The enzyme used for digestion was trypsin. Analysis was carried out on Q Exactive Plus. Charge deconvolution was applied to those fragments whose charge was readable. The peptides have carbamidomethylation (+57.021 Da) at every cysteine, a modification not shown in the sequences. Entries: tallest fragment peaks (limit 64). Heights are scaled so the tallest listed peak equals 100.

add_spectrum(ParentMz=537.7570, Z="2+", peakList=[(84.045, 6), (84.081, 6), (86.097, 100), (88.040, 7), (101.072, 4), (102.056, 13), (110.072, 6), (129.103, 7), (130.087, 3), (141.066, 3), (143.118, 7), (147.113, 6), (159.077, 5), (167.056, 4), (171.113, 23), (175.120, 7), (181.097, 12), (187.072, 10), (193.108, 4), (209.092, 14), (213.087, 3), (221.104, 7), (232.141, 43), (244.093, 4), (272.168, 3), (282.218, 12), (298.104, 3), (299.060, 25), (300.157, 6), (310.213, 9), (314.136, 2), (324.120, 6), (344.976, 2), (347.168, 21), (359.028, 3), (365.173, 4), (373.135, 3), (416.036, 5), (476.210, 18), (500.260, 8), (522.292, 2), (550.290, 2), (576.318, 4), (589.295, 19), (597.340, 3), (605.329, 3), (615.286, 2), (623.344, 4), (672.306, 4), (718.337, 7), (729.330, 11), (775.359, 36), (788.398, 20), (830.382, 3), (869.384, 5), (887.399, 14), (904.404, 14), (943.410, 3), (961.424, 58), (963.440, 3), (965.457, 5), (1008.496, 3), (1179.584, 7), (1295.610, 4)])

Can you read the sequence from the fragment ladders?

The precursor at m/z 537.7570 with charge 2+ has a neutral mass of 1073.499 Da.

From the C-terminus, the y series, with water plus one proton (19.018) as its origin:
y1 175.120: +156.102 = R
y2 232.141: +57.021 = G
y3 347.168: +115.027 = possibly D
y4 476.210: +129.042 = E
y5 589.295: +113.085 = L/I
y6 718.337: +129.042 = E
y7 775.359: +57.022 = G
y8 904.404: +129.045 = E
y9 961.424: +57.020 = G
Remainder from the last y ion to MH+: 113.08 = L/I

Stepping through the b ions from the N-terminus, beginning from a proton (1.007):
b2 171.113: +170.106 = a mass that would fit A + V, or G + L/I
b3 300.157: +129.044 = E

Result: LGEGELE[115.027 Da]GR, incomplete where a mass is shown. Any L could be I.

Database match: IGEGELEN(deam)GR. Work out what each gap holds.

The gap of 115.027 is N(deam), calculated 115.027.
The whole peptide comes to 1073.499 Da, against 1073.499 measured.

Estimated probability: 0.99
Peak annotations: y1 175.120 | y2 232.141 | y3 347.168 | y4 476.210 | y5 589.295 | y6 718.337 | y7 775.359 | y8 904.404 | y9 961.424 | b2 171.113 | b3 300.157 | y9-H2O 943.410 | a2 143.118 | internal GE-CO 159.077 | internal GE 187.072 | internal GEG 244.093 | internal GEGE 373.135 | immonium E-H2O 84.045 | immonium L/I 86.097 | immonium E 102.056